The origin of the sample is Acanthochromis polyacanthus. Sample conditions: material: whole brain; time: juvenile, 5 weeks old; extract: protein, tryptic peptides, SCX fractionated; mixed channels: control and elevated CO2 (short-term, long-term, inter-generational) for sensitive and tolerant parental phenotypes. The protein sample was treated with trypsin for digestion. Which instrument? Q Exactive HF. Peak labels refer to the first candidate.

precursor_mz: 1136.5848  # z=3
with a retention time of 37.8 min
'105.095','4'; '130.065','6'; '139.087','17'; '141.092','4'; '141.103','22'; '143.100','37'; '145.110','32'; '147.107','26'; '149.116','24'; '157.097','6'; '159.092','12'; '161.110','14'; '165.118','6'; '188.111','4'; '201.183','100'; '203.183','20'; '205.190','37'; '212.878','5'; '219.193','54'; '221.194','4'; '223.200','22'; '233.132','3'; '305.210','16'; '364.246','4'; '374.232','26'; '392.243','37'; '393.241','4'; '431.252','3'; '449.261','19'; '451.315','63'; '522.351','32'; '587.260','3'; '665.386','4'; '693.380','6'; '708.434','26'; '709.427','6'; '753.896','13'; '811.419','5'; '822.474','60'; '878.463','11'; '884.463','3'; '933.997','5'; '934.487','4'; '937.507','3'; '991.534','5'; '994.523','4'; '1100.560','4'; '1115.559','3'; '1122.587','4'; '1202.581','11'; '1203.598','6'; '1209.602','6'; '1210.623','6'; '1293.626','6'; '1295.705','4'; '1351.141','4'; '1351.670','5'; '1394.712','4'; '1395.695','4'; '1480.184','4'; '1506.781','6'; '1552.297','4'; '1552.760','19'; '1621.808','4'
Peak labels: 451.315 -> y1+ | 822.474 -> y4+ | 392.243 -> b1+ | 522.351 -> y2+ | 708.434 -> y3+ | 449.261 -> b2+ | 305.210 -> whole tag | 753.896 -> b11++ | 159.092 -> imm(W) | 878.463 -> b6+ | 1506.781 -> b11+ | 1209.602 -> y9+ | 1293.626 -> b22++ | 693.380 -> b4+ | 991.534 -> b7+ | 933.997 -> b14++ | 1394.712 -> y11+ | 994.523 -> y6+ | 665.386 -> a4+ | 364.246 -> a1+ | 1122.587 -> y8+ | 431.252 -> b2-H2O+ | 884.463 -> b13++ | 937.507 -> y5+
Sequences that fit:
#1 [iTRAQ8plex]-SGPFGQIFRPDNFVFGQSGAGN[Deamidated]NWAK[iTRAQ8plex]: 50%
#2 [iTRAQ8plex]-SGPFGQLFRPDNFVFGQSGAGN[Deamidated]NWAK[iTRAQ8plex]: 45%
The sequence fits with Ile and with Leu.
Observed mass: 3406.733 Da